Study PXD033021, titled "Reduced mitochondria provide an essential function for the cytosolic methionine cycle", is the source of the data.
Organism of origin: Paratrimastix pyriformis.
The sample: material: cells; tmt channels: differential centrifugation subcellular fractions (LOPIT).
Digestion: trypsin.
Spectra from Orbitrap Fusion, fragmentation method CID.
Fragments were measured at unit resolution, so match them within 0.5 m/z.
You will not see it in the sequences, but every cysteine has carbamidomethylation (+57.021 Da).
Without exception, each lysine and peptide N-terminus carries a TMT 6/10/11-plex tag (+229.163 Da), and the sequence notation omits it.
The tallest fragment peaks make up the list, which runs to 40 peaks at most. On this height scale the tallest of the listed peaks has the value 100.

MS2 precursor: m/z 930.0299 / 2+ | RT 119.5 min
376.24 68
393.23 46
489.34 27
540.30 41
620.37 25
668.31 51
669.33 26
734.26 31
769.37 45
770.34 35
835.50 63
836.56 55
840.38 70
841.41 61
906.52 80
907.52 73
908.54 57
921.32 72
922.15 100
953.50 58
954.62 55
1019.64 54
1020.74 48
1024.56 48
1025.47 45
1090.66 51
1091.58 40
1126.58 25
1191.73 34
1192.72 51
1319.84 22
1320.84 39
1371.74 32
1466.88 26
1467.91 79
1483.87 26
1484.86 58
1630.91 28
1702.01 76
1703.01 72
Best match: YFQTALATNMIK
Assignment confidence: firm
Close rivals: none found
Formula: C80[13C]8H141N17[15N]2O22S
Calculated monoisotopic mass: 1858.0428 Da
Error: +1.3 ppm
Share of listed intensity explained: 50%
Source protein: Membrane carrier 4 (PAPYR_9238, M4QWA2)
Protein positions: 77-88
Species: Paratrimastix pyriformis
Residues whose order the peaks leave open: T8-N9
Identified fragments: {"376.24": "y1", "393.23": "b1", "489.34": "y2", "540.30": "b2", "620.37": "y3", "668.31": "b3", "669.33": "b3 iso1", "734.26": "y4 or y11 2+", "769.37": "b4", "835.50": "y5", "840.38": "b5", "906.52": "y6", "921.32": "p-H2O 2+", "953.50": "b6", "1019.64": "y7", "1024.56": "b7", "1090.66": "y8", "1091.58": "y8 iso1", "1191.73": "y9", "1319.84": "y10", "1466.88": "y11", "1483.87": "b11"}